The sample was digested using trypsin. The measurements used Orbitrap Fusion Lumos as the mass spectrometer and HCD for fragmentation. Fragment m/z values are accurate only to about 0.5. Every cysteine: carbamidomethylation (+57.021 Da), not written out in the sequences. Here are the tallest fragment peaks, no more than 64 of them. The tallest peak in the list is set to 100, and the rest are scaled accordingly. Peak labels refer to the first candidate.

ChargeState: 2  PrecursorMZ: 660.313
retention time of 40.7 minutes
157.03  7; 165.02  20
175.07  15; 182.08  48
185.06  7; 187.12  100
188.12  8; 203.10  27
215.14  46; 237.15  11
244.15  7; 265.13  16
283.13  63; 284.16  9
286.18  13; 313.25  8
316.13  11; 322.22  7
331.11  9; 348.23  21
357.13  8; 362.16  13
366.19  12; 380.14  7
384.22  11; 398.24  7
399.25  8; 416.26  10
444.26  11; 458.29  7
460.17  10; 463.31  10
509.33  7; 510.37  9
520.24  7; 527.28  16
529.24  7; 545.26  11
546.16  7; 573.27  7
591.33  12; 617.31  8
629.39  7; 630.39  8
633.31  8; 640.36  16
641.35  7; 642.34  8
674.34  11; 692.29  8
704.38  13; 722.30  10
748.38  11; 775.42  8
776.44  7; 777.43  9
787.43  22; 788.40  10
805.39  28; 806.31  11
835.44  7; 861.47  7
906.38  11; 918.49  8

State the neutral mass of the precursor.
A neutral mass of 1318.611 Da follows from (m/z − 1.00728) × 2.

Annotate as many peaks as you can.
182.08 y1; 187.12 a2; 215.14 b2; 265.13 y2-H2O; 283.13 y2; 286.18 b3; 366.19 y3-H2O; 384.22 y3; 458.29 b5; 527.28 b6-H2O; 545.26 b6; 630.39 a7; 640.36 b7-H2O; 775.42 y6; 777.43 a8; 787.43 b8-H2O; 788.40 b8-H2O 13C; 805.39 b8; 806.31 b8 13C; 918.49 b9-H2O

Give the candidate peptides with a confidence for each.
TLAGDSLFMTTY
Posterior probability: 99%